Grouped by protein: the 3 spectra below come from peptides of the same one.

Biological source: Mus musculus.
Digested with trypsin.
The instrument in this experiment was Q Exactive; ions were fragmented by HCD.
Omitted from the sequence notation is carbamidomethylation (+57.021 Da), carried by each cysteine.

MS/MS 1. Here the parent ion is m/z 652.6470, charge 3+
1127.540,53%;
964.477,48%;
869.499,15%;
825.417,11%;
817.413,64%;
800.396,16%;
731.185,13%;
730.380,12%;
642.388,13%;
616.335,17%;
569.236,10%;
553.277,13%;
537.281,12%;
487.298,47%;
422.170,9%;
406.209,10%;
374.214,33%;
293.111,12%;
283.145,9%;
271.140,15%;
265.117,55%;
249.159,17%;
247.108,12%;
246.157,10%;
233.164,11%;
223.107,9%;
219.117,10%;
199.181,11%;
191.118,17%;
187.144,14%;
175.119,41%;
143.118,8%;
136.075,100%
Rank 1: EYFFK(gg)YFSNELQAR, 99%
Fragment annotation: 136.075 imm(Y) | 817.413 y7 | 265.117 a2 | 1127.540 y9 | 964.477 y8 | 487.298 y4 | 175.119 y1 | 374.214 y3 | 616.335 y5 | 800.396 y7-NH3 | 553.277 internal-FK(gg)Y | 537.281 internal-FFK(gg) | 730.380 y6 | 293.111 b2 | 406.209 internal-K(gg)Y | 246.157 y2 | 569.236 b4-H2O | 422.170 b3-H2O

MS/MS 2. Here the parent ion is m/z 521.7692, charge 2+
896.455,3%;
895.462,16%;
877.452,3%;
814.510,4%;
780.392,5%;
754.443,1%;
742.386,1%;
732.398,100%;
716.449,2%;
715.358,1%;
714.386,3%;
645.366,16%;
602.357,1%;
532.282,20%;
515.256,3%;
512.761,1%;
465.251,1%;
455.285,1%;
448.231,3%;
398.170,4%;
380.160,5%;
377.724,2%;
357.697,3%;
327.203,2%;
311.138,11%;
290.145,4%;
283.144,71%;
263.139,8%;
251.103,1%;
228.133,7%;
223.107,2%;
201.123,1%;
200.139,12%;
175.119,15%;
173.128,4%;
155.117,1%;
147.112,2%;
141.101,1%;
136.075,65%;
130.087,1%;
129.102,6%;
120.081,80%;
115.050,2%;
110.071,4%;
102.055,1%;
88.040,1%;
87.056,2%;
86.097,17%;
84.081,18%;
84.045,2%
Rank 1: FYSIK(gg)DR, 99%
Fragment annotation: 732.398 y5 | 120.081 imm(F) | 283.144 a2 | 136.075 imm(Y) | 532.282 y3 | 86.097 imm(L/I) | 645.366 y4 | 895.462 y6 | 175.119 y1 | 311.138 b2 | 380.160 b3-H2O | 398.170 b3 | 290.145 y2 | 173.128 internal-SI-CO | 448.231 y6++ | 877.452 y6-H2O | 515.256 y3-NH3 | 714.386 y5-H2O | 357.697 y5-H2O++ | 223.107 internal-YS-CO | 201.123 internal-SI | 88.040 imm(D) | 251.103 internal-YS | 512.761 prec-H2O++

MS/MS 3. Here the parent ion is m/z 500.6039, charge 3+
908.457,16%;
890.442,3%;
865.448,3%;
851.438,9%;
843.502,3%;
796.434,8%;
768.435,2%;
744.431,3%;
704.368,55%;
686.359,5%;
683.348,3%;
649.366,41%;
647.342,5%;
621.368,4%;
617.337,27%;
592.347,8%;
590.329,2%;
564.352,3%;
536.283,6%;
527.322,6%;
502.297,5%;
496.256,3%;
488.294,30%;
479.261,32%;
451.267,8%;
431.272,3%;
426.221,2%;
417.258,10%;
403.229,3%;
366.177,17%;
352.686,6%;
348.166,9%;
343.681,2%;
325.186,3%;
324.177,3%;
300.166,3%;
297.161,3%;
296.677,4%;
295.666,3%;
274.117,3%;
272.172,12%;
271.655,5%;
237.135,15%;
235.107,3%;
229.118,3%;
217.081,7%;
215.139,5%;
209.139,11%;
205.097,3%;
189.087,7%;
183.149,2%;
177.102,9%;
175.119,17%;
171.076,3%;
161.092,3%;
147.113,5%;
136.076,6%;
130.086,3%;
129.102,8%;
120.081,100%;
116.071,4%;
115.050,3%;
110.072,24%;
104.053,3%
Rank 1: HVEILGFSEAK(gg)R, 99%
Fragment annotation: 120.081 imm(F) | 704.368 y5 | 649.366 b6 | 479.261 b4 | 488.294 y3 | 617.337 y4 | 110.072 imm(H) | 175.119 y1 | 366.177 b3 | 908.457 y7 | 237.135 b2 | 209.139 a2 | 417.258 y2 | 177.102 internal-GF-CO | 348.166 b3-H2O | 851.438 y6 | 592.347 b5 | 796.434 b7 | 451.267 a4 | 217.081 internal-SE | 189.087 internal-SE-CO | 352.686 y5++ | 686.359 y5-H2O | 621.368 a6 | 296.677 b5++ | 300.166 y4-H2O++ | 205.097 internal-GF | 890.442 y7-H2O | 229.118 internal-VE | 235.107 internal-FS | 325.186 b6++ | 564.352 a5 | 343.681 y5-H2O++ | 426.221 y6++ | 768.435 a7

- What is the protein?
  NACHT, LRR and PYD domains-containing protein 3 (Nlrp3, Q8R4B8).

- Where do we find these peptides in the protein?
  FYSIKDR (144-150), HVEILGFSEAKR (363-374), EYFFKYFSNELQAR (376-389).

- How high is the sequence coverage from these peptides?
  The protein has 1033 residues and they cover 33 of them (3%).